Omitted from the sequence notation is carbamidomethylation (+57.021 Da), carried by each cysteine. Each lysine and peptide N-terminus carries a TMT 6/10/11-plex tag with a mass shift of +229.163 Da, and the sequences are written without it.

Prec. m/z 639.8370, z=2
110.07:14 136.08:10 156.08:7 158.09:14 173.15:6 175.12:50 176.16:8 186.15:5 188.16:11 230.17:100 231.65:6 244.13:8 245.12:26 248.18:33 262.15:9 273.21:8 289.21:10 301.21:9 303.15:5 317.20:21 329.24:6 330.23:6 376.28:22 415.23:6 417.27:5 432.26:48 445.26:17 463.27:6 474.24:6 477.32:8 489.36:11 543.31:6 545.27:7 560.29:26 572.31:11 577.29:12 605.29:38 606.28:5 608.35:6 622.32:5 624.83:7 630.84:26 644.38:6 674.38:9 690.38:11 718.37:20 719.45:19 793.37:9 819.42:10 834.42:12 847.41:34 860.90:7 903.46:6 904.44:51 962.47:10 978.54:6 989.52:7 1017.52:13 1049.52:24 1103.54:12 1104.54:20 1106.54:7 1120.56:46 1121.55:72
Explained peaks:
158.09 y1-NH3
175.12 y1
230.17 whole tag
245.12 y2-NH3
262.15 y2
289.21 a1
317.20 b1
415.23 y4-NH3
417.27 a2
432.26 y4
445.26 b2
577.29 a3
605.29 b3
630.84 precursor-H2O++
674.38 y6
690.38 a4
718.37 b4
819.42 a5
834.42 y7
847.41 b5
904.44 b6
962.47 y8
989.52 a7
1017.52 b7
Assignment: SQCIEGISR
Reliability: 99%
Precursor error: -0.5 ppm | Backbone bonds with an ion: 8 of 8 | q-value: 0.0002 | Measured neutral mass: 1277.659 Da

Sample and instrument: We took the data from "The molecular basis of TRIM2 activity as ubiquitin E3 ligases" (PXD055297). Organisms in this study: Homo sapiens and Mus musculus. Sample conditions: method: TMT isobaric labelling, high pH reversed-phase fractionation, nanoLC-MS/MS DDA; fraction: fraction 7. The digest was prepared with trypsin. Peptide fragmentation: HCD.